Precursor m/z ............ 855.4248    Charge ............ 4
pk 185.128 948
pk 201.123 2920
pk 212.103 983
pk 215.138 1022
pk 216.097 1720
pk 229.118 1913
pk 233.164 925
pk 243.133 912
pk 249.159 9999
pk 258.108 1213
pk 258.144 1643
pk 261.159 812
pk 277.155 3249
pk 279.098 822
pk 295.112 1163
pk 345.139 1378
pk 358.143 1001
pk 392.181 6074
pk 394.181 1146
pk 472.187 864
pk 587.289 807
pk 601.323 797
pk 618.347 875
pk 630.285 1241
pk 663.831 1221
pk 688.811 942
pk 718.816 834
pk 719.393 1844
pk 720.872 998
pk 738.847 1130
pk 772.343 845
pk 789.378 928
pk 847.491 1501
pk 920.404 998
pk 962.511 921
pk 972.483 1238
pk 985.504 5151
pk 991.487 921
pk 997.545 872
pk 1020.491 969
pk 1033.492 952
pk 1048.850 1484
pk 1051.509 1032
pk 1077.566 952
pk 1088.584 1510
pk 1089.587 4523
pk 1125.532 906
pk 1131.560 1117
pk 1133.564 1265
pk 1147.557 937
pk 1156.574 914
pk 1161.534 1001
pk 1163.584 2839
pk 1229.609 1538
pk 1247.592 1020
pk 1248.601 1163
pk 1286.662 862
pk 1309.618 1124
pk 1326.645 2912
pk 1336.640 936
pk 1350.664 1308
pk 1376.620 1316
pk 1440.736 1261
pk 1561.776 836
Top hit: LYDLSQELFSGRNPMEVLYSNDKTQTLEK
Confidence in the match: 0.90
Mods: none
Elemental formula: C150H236N38O51S
Monoisotopic mass: 3417.6762 Da
Precursor error: -1.8 ppm
Explained intensity: 40%
Bonds covered: 8 of 28
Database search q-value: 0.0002
Neutral mass: 3417.670 Da
Order not fixed by the main ion series: L1-Y2, L4-L18, S20-N21, Q25-K29
Annotation: y(5) at 618.347, y(6) at 719.393, y(7) at 847.491, y(8) at 962.511, y(10) at 1163.584, y(11) at 1326.645, y(11)^2 at 663.831, b(2) at 277.155, b(3) at 392.181, b(23)^2 at 1350.664, y(2)-H2O at 258.144, y(5)-NH3 at 601.323, y(11)-NH3 at 1309.618, a(2) at 249.159, int. SQE at 345.139, int. PME at 358.143, int. NPME at 472.187

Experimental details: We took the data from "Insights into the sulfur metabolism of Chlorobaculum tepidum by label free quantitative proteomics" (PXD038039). The sample under study is from Chlorobaculum tepidum TLS. Digested with trypsin. Precursor fragmentation: HCD.